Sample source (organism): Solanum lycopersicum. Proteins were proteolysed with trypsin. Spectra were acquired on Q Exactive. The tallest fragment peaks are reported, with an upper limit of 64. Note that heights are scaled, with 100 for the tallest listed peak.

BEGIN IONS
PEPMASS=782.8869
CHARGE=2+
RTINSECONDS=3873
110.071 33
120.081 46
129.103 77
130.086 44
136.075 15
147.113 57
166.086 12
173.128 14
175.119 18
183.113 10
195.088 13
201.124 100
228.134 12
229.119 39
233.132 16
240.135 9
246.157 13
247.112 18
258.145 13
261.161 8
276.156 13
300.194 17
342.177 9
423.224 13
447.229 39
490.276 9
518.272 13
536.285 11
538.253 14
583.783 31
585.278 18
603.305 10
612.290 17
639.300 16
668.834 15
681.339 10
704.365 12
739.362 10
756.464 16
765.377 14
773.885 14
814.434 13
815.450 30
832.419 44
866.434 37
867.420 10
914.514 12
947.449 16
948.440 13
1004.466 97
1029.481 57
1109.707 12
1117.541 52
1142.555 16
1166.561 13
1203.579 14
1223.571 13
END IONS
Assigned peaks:
- 147.113: y1+ +K
- 276.156: y2+ +E
- 423.224: y3+ +F
- 538.253: y4+ +D
- 639.300: y5+ +T
- 866.434: y7+ +NI
- 1029.481: y8+ +Y
- 1166.561: y9+ +H
- 583.783: y9++
- 1223.571: y10+ +G
- 612.290: y10++
- 668.834: y11++ +L
- 229.119: b2+ +EV
- 536.285: b5+ +LGH
- 1142.555: b10+
- 129.103: y1-H2O+
- 130.086: y1-NH3+
- 258.145: y2-H2O+
- 518.272: b5-H2O+
- 681.339: b6-H2O+
- 201.124: a2+
- 773.885: p-H2O++
- 195.088: GH internal
- 228.134: NI internal
- 110.071: imm(H)
- 120.081: imm(F)
- 136.075: imm(Y)
Possible sequences:
  EVLGHYNITDFEK (99%)
Mods: none
Chemical formula: C71H105N17O23
Theoretical neutral mass: 1563.7569 Da
Precursor error: +1.5 ppm
Bonds covered: 10 of 12
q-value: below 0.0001
Protein match: EH domain-containing protein 1-like (A0A3Q7JJG3)
Residues: 506-518
Measured neutral mass: 1563.759 Da
Order taken from the database: E1-V2, N7-I8